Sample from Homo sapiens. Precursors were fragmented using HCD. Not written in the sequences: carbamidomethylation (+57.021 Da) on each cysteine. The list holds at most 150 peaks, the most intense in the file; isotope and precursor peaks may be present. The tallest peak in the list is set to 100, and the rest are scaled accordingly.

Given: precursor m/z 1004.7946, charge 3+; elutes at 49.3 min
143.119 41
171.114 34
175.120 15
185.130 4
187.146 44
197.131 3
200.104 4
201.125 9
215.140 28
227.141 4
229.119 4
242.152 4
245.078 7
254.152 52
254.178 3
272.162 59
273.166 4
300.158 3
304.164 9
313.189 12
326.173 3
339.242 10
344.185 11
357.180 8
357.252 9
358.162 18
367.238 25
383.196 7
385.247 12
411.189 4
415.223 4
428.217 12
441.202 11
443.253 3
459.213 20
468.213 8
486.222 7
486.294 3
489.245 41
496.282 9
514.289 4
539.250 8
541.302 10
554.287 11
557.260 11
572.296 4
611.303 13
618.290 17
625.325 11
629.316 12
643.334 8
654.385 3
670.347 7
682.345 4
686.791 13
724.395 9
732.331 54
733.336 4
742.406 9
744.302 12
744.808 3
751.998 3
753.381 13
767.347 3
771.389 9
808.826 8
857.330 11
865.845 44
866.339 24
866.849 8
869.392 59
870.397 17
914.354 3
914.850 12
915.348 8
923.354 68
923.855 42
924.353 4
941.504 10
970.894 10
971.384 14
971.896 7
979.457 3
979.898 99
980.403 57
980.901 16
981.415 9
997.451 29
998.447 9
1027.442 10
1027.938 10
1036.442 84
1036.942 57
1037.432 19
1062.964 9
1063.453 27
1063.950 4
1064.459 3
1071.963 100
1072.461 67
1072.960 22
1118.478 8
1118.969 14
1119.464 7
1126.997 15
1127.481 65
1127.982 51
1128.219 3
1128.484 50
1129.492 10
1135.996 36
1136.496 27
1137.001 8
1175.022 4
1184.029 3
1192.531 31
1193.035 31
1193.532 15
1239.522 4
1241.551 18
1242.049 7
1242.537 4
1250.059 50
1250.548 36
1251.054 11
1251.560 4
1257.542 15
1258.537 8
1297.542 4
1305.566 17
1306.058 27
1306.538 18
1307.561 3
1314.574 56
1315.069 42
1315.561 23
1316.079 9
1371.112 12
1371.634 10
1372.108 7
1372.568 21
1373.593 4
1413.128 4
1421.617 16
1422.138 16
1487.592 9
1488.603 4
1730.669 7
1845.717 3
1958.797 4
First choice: AVTIEDLQALLDNEDDEMQHNEGQER 99%
Mods: none | Formula: C122H194N36O51S | Theoretical neutral mass: 3011.3414 Da | Mass error: +6.8 ppm | Share of listed intensity explained: 86% | Backbone bonds with an ion: 22 of 25 | Organism: Homo sapiens
Ions assigned: 143.119 [a2], 171.114 [b2], 175.120 [y1], 185.130 [int(AL)], 187.146 [int(TI-CO)], 197.131 [int(TI-H2O)], 200.104 [int(QA)], 201.125 [int(VT)], 215.140 [int(TI)], 229.119 [int(DL)], 242.152 [int(LQ)], 245.078 [int(ED)], 254.152 [b3-H2O], 272.162 [b3], 273.166 [b3 isotope], 304.164 [y2], 313.189 [int(LQA)], 326.173 [int(TIE-H2O)], 344.185 [int(TIE)], 357.180 [int(DLQ)], 357.252 [a4], 358.162 [y6-NH3^2+], 367.238 [b4-H2O], 385.247 [b4], 428.217 [int(DLQA)], 443.253 [int(VTIE)], 459.213 [int(TIED)], 486.222 [int(EDLQ)], 486.294 [a5], 489.245 [y4], 496.282 [b5-H2O], 514.289 [b5], 611.303 [b6-H2O], 618.290 [y5], 629.316 [b6], 686.791 [y11^2+], 724.395 [b7-H2O], 732.331 [y6], 733.336 [y6 isotope], 742.406 [b7], 744.302 [y12^2+], 744.808 [y12^2+ isotope], 808.826 [y13^2+], 857.330 [y14-NH3^2+], 865.845 [y14^2+], 866.339 [y14^2+ isotope], 866.849 [y14^2+ 2nd isotope], 869.392 [y7], 870.397 [y7 isotope], 914.354 [y15-H2O^2+], 914.850 [y15-NH3^2+], 915.348 [y15-NH3^2+ isotope], 923.354 [y15^2+], 923.855 [y15^2+ isotope], 924.353 [y15^2+ 2nd isotope], 941.504 [b9], 970.894 [y16-H2O^2+], 971.384 [y16-NH3^2+], 979.457 [y8-H2O], 979.898 [y16^2+], 980.403 [y16^2+ isotope], 980.901 [y16^2+ 2nd isotope], 997.451 [y8], 998.447 [y8 isotope], 1027.442 [y17-H2O^2+], 1027.938 [y17-H2O^2+ isotope], 1036.442 [y17^2+], 1036.942 [y17^2+ isotope], 1062.964 [y18-H2O^2+], 1063.453 [y18-NH3^2+], 1063.950 [y18-NH3^2+ isotope], 1064.459 [y18-NH3^2+ 2nd isotope], 1071.963 [y18^2+], 1072.461 [y18^2+ isotope], 1072.960 [y18^2+ 2nd isotope], 1126.997 [y19-H2O^2+], 1127.481 [y19-NH3^2+], 1127.982 [y19-NH3^2+ isotope], 1128.484 [y19-NH3^2+ 2nd isotope], 1135.996 [y19^2+], 1136.496 [y19^2+ isotope], 1137.001 [y19^2+ 2nd isotope], 1184.029 [y20-NH3^2+], 1192.531 [y20^2+], 1193.035 [y20^2+ isotope], 1193.532 [y20^2+ 2nd isotope], 1239.522 [y10-H2O], 1241.551 [y21-NH3^2+], 1242.049 [y21-NH3^2+ isotope], 1250.059 [y21^2+], 1257.542 [y10], 1258.537 [y10 isotope], 1305.566 [y22-H2O^2+], 1306.058 [y22-H2O^2+ isotope], 1314.574 [y22^2+], 1315.069 [y22^2+ isotope], 1315.561 [y22^2+ 2nd isotope], 1371.112 [y23^2+], 1372.568 [y11], 1413.128 [y24-NH3^2+], 1421.617 [y24^2+], 1487.592 [y12], 1488.603 [y12 isotope], 1730.669 [y14], 1845.717 [y15], 1958.797 [y16]